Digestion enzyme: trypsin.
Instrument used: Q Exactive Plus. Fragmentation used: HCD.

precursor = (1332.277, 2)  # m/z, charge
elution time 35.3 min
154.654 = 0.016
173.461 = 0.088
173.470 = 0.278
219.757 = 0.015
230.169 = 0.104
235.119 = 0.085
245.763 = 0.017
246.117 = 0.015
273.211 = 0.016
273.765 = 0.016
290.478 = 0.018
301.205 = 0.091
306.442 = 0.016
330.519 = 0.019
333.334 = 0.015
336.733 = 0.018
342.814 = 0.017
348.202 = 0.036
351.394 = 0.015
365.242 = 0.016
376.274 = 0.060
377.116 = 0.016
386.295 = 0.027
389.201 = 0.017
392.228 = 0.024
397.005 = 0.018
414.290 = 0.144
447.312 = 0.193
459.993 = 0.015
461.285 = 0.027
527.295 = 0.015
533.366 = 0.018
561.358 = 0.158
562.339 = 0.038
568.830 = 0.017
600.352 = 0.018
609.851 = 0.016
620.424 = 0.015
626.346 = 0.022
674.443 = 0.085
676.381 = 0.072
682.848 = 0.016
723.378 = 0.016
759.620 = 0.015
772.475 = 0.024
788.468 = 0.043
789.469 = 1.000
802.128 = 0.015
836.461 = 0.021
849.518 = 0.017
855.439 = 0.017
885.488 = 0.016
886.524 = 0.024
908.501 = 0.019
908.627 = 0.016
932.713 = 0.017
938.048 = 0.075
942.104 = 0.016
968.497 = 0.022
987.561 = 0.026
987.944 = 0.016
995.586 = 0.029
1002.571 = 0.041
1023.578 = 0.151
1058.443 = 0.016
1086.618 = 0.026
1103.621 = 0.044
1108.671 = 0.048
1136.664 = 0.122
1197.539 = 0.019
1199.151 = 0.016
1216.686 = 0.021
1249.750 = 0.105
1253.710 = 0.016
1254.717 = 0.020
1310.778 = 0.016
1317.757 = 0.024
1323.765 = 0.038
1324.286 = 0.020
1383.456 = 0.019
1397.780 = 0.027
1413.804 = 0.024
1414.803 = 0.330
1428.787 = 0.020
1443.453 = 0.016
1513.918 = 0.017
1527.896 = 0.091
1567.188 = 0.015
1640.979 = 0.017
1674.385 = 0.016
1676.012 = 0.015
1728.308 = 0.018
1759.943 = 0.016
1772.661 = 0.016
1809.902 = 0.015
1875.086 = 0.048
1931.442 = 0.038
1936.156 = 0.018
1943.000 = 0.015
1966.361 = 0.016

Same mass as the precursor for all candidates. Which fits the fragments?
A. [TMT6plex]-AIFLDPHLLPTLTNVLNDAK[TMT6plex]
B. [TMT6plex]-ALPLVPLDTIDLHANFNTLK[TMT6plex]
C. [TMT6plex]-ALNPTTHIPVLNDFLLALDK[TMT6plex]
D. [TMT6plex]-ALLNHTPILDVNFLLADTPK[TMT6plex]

A, which is [TMT6plex]-AIFLDPHLLPTLTNVLNDAK[TMT6plex]. Matching the b and y ions to the spectrum gives 21 for A, 3 for B, 3 for C and 4 for D.

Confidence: 99%
Interpreted peaks: y1 at 376.274, y2 at 447.312, y3 at 562.339, y4 at 676.381, y7 at 1002.571, y8 at 1103.621, y10 at 1317.757, y11 at 1414.803, y12 at 1527.896, y13 at 1640.979, b1 at 301.205, b2 at 414.290, b3 at 561.358, b4 at 674.443, b5 at 789.469, b6 at 886.524, b7 at 1023.578, b8 at 1136.664, b9 at 1249.750, b15 at 1875.086, b15^2 at 938.048, y11-NH3 at 1397.780, a1 at 273.211, a2 at 386.295, a3 at 533.366, a7 at 995.586, a8 at 1108.671, parent-NH3^2 at 1323.765, int(PH) at 235.119, int(PHL) at 348.202, int(PHLL) at 461.285, int(PTLTNV) at 626.346, intact tag at 230.169